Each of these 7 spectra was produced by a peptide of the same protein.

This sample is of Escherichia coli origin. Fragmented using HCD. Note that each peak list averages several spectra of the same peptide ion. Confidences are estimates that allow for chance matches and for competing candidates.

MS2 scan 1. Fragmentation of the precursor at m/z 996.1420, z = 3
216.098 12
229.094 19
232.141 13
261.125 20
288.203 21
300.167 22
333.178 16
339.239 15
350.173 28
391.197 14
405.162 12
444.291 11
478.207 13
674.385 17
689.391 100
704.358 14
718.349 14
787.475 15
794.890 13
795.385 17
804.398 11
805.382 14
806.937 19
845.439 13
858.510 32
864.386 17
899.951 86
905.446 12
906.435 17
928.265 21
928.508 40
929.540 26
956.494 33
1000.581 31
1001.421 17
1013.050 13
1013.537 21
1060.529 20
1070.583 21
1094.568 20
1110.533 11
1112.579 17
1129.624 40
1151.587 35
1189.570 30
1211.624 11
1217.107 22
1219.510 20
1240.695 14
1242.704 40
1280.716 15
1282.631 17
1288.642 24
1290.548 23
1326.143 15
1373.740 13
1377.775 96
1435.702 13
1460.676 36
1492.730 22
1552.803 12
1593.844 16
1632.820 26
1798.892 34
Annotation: 333.178 is y3 +GEK, 704.358 is y7, 864.386 is y8 +C(cam), 1219.510 is y11 +SMH, 1290.548 is y12 +A, 1460.676 is y14 +GI, 794.890 is y15²⁺ +K, 1798.892 is y17 +PL, 899.951 is y17²⁺, 956.494 is y18²⁺ +L, 1094.568 is y20²⁺ +YL, 1151.587 is y21²⁺ +N, 1217.107 is y22²⁺ +M, 1282.631 is y23²⁺ +M, 1326.143 is y24²⁺ +S, 405.162 is b4-H2O, 339.239 is internal PLK, 391.197 is internal NYL, 795.385 is y15²⁺ iso1
Candidate peptides: {"GMFSMMNYLLPLKGIASMHC(cam)SANVGEK": "99%"}

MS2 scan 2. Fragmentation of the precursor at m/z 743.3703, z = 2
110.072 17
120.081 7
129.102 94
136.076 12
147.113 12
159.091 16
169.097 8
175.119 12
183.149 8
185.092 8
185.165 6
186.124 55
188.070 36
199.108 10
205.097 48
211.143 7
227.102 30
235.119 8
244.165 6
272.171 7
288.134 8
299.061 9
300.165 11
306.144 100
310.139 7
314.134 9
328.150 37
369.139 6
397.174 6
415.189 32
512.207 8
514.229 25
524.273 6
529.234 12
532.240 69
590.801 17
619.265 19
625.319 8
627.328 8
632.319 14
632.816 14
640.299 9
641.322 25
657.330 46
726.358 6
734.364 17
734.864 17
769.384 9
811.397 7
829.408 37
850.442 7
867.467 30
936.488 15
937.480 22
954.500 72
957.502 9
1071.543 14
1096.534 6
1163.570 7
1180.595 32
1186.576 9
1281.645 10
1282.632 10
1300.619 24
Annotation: 205.097 is y1 +W, 306.144 is y2 +T, 532.240 is y4 +PE, 829.408 is y7 +PLS, 957.502 is y8 +K, 1071.543 is y9 +N, 1186.576 is y10 +D, 1300.619 is y11 +N, 186.124 is b2 +GK, 300.165 is b3 +N, 415.189 is b4 +D, 529.234 is b5 +N, 657.330 is b6 +K, 867.467 is b8 +PL, 954.500 is b9 +S, 1180.595 is b11 +PE, 590.801 is b11²⁺, 1281.645 is b12 +T, 641.322 is b12²⁺, 288.134 is y2-H2O, 514.229 is y4-H2O, 811.397 is y7-H2O, 169.097 is b2-NH3, 512.207 is b5-NH3, 640.299 is b6-NH3, 850.442 is b8-NH3, 936.488 is b9-H2O, 937.480 is b9-NH3, 1163.570 is b11-NH3, 632.319 is b12-H2O²⁺, 632.816 is b12-NH3²⁺, 272.171 is a3, 734.364 is prec-H2O²⁺, 183.149 is internal PL-CO, 185.092 is internal SP, 199.108 is internal PE-CO, 211.143 is internal PL, 227.102 is internal PE, 310.139 is internal PET-H2O, 314.134 is internal SPE, 328.150 is internal PET, 524.273 is internal PLSPE, 625.319 is internal PLSPET, 159.091 is immonium W, 734.864 is prec-H2O²⁺ iso1, 1282.632 is b12 iso1
Candidate peptides: {"GKNDNKPLSPETW": "99%"}

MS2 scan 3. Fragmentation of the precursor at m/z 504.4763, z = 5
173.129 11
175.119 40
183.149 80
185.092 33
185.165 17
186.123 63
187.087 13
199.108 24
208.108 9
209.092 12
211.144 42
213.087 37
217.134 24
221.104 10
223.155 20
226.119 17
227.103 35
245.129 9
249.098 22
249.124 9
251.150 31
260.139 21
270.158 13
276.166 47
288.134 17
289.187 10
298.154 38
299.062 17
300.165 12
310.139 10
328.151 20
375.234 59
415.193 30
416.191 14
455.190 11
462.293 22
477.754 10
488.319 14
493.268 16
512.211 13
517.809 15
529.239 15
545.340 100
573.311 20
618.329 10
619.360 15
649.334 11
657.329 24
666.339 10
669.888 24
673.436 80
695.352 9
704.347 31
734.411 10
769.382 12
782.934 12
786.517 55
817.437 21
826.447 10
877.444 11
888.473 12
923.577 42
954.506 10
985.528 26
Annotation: 175.119 is y1 +R, 276.166 is y2 +T, 375.234 is y3 +V, 488.319 is y4 +L, 545.340 is y5 +G, 673.436 is y6 +K, 786.517 is y7 +L, 923.577 is y8 +H, 462.293 is y8²⁺, 619.360 is y10²⁺ +WQ, 669.888 is y11²⁺ +T, 734.411 is y12²⁺ +E, 782.934 is y13²⁺ +P, 826.447 is y14²⁺ +S, 186.123 is b2 +GK, 300.165 is b3 +N, 415.193 is b4 +D, 529.239 is b5 +N, 657.329 is b6 +K, 954.506 is b9 +PLS, 477.754 is b9²⁺, 517.809 is y9-NH3²⁺, 817.437 is y14-H2O²⁺, 512.211 is b5-NH3, 183.149 is internal PL-CO, 185.092 is internal SP, 199.108 is internal PE-CO, 209.092 is internal PE-H2O, 211.144 is internal PL, 223.155 is internal HL-CO, 227.103 is internal PE, 251.150 is internal HL, 260.139 is internal TW-CO, 288.134 is internal TW, 310.139 is internal PET-H2O, 328.151 is internal PET, 416.191 is internal TWQ
Candidate peptides: {"GKNDNKPLSPETWQHLKGLVTR": "99%"}

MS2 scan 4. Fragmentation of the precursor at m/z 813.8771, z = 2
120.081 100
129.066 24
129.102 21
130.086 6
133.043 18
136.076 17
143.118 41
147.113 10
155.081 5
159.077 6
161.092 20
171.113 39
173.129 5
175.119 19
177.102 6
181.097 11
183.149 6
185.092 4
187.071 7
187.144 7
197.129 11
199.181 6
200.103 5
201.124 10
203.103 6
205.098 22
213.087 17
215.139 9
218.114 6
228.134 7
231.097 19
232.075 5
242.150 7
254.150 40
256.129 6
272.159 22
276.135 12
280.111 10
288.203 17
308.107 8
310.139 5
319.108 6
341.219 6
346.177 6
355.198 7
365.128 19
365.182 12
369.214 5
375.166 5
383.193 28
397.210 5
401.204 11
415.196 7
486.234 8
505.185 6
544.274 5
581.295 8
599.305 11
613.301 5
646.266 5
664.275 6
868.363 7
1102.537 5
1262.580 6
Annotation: 161.092 is y2 +AA, 218.114 is y3 +G, 365.182 is y4 +F, 171.113 is b2 +GI, 272.159 is b3 +T, 401.204 is b4 +E, 599.305 is b6 +PT, 1102.537 is b11, 1262.580 is b12 +C(cam), 200.103 is y3-H2O, 254.150 is b3-H2O, 383.193 is b4-H2O, 581.295 is b6-H2O, 143.118 is a2, 129.066 is internal GA, 159.077 is internal SA, 177.102 is internal FG-CO, 187.144 is internal IT-CO, 197.129 is internal IT-H2O, 203.103 is internal TE-CO, 205.098 is internal FG, 213.087 is internal TE-H2O, 215.139 is internal IT, 231.097 is internal TE, 232.075 is internal AC(cam), 276.135 is internal FGA, 280.111 is internal C(cam)F-CO, 308.107 is internal C(cam)F, 319.108 is internal SAC(cam), 346.177 is internal PTF, 365.128 is internal C(cam)FG, 397.210 is internal PTPT, 544.274 is internal PTPTF, 664.275 is internal PTFSAC(cam), 120.081 is immonium F, 133.043 is immonium C(cam)
Candidate peptides: {"GITEPTPTFSAC(cam)FGAA": "99%"}

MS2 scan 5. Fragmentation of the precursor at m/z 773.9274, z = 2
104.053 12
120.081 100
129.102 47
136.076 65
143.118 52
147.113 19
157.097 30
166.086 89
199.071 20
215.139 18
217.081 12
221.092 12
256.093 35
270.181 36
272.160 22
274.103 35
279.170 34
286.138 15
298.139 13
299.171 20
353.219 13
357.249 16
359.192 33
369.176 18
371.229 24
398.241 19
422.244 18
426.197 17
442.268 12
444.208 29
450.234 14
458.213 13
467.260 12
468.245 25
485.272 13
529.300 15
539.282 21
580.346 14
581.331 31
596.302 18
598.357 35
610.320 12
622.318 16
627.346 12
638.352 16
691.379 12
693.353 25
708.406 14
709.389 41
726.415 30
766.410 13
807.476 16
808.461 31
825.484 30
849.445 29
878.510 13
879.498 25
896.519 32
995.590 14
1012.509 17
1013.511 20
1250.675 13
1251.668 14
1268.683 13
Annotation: 166.086 is y1 +F, 279.170 is y2 +I, 157.097 is b2 +GV, 270.181 is b3 +L, 371.229 is b4 +T, 485.272 is b5 +N, 598.357 is b6 +L, 726.415 is b8 +GA, 825.484 is b9 +V, 896.519 is b10 +A, 995.590 is b11 +V, 1268.683 is b14 +DTG, 353.219 is b4-H2O, 467.260 is b5-H2O, 468.245 is b5-NH3, 580.346 is b6-H2O, 581.331 is b6-NH3, 638.352 is b7-NH3, 708.406 is b8-H2O, 709.389 is b8-NH3, 807.476 is b9-H2O, 808.461 is b9-NH3, 878.510 is b10-H2O, 879.498 is b10-NH3, 1250.675 is b14-H2O, 1251.668 is b14-NH3, 129.102 is a2, 199.071 is internal DT-H2O, 215.139 is internal LT, 217.081 is internal DT, 256.093 is internal DTG-H2O, 272.160 is internal TGI, 274.103 is internal DTG, 286.138 is internal AVD, 299.171 is internal GAVA, 442.268 is internal LTNL, 120.081 is immonium F
Candidate peptides: {"GVLTNLGAVAVDTGIF": "99%"}

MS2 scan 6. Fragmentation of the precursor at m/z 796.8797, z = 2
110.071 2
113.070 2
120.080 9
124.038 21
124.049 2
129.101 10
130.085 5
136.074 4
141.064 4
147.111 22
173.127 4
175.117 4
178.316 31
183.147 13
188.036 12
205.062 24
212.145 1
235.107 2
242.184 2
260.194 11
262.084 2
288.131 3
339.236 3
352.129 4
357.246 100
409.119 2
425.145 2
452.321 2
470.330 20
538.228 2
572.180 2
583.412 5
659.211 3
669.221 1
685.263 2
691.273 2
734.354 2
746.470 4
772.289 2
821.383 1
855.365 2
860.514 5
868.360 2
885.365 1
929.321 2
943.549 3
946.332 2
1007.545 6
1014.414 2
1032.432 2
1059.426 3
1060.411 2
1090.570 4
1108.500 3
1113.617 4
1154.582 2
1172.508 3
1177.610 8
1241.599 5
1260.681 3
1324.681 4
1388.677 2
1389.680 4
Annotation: 147.111 is y1 +K, 260.194 is y2 +L, 357.246 is y3 +P, 470.330 is y4 +L, 583.412 is y5 +L, 746.470 is y6 +Y, 860.514 is y7 +N, 1007.545 is y8 +M(ox), 1154.582 is y9 +M(ox), 1241.599 is y10 +S, 1388.677 is y11 +F, 205.062 is b2 +GM(ox), 352.129 is b3 +F, 129.101 is y1-H2O, 130.085 is y1-NH3, 242.184 is y2-H2O, 339.236 is y3-H2O, 452.321 is y4-H2O, 943.549 is y8-CH4SO, 1090.570 is y9-CH4SO, 1177.610 is y10-CH4SO, 1324.681 is y11-CH4SO, 141.064 is b2-CH4SO, 288.131 is b3-CH4SO, 669.221 is b6-CH4SO, 946.332 is b8-CH4SO, 1059.426 is b9-CH4SO, 1172.508 is b10-CH4SO, 235.107 is internal FS, 262.084 is internal M(ox)N, 409.119 is internal M(ox)M(ox)N, 425.145 is internal M(ox)NY, 538.228 is internal M(ox)NYL, 572.180 is internal M(ox)M(ox)NY, 120.080 is immonium F, 136.074 is immonium Y
Candidate peptides: {"GM(ox)FSM(ox)M(ox)NYLLPLK": "99%"}

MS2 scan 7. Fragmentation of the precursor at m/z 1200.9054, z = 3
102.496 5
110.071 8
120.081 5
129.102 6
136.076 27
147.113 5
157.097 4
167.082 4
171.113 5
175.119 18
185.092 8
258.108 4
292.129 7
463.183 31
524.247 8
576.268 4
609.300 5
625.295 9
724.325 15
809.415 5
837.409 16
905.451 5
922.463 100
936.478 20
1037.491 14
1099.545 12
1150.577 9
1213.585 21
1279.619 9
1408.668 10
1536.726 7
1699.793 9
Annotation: 175.119 is y1 +R, 524.247 is y4 +GYE, 625.295 is y5 +T, 922.463 is y8 +PSL, 1037.491 is y9 +D, 1150.577 is y10 +L, 1279.619 is y11 +E, 1408.668 is y12 +E, 1536.726 is y13 +Q, 1699.793 is y14 +Y, 171.113 is b2 +GI, 609.300 is b6, 724.325 is b7 +D, 837.409 is b8 +I, 936.478 is b9 +V, 1099.545 is b10 +Y, 1213.585 is b11 +N, 809.415 is a8, 157.097 is internal PS-CO, 167.082 is internal PS-H2O, 185.092 is internal PS, 258.108 is internal QE, 292.129 is internal YQ, 463.183 is internal PSYD, 576.268 is internal PSYDL, 110.071 is immonium H, 136.076 is immonium Y
Candidate peptides: {"GISDVHDIVYNPSYDLLYQEELDPSLTGYER": "99%"}

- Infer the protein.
  Phosphoenolpyruvate carboxykinase (ATP) (pckA, P22259).

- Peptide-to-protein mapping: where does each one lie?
  GISDVHDIVYNPSYDLLYQEELDPSLTGYER (16-46), GVLTNLGAVAVDTGIF (47-62), GKNDNKPLSPETW (90-102), GKNDNKPLSPETWQHLKGLVTR (90-111), GMFSMMNYLLPLK (214-226), GMFSMMNYLLPLKGIASMHCSANVGEK (214-240), GITEPTPTFSACFGAA (397-412).

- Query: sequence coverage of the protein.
  112 of the 540 residues, or 21%.